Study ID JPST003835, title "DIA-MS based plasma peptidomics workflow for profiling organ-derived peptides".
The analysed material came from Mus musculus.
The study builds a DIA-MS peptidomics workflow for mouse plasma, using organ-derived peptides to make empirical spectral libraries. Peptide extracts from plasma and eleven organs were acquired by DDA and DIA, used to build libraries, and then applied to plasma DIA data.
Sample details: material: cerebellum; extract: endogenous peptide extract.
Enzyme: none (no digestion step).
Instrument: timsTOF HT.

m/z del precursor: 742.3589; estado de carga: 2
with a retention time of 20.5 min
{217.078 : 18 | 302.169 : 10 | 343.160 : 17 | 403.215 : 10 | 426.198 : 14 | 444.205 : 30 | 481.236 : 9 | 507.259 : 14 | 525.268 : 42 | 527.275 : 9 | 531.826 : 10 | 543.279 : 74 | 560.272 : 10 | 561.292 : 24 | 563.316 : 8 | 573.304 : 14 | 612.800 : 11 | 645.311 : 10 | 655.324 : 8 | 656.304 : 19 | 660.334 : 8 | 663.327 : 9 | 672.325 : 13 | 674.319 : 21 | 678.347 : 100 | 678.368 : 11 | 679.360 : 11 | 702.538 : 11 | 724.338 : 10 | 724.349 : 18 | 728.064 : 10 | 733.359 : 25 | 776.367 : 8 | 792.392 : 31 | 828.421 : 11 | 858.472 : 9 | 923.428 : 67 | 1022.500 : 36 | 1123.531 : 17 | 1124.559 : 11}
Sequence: SATTTVMNPKFAES
Probability correct: 99%
Modifications: none
Backbone bonds with an ion: 7 of 13
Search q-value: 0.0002
Source protein: Integrin beta-2 (Itgb2, P11835)
Residues: 758-771
Species: Mus musculus
Ion assignments: 678.347 is y6, 543.279 is b6-H2O, 923.428 is y8, 1022.500 is y9, 792.392 is y7, 444.205 is b5-H2O, 733.359 is parent-H2O^2, 561.292 is b6, 674.319 is b7-H2O, 217.078 is y2-H2O, 1123.531 is y10, 343.160 is b4-H2O, 507.259 is b10-H2O^2, 573.304 is internal PKFAE, 612.800 is y11^2, 302.169 is internal TTV, 663.327 is y12^2, 660.334 is y6-H2O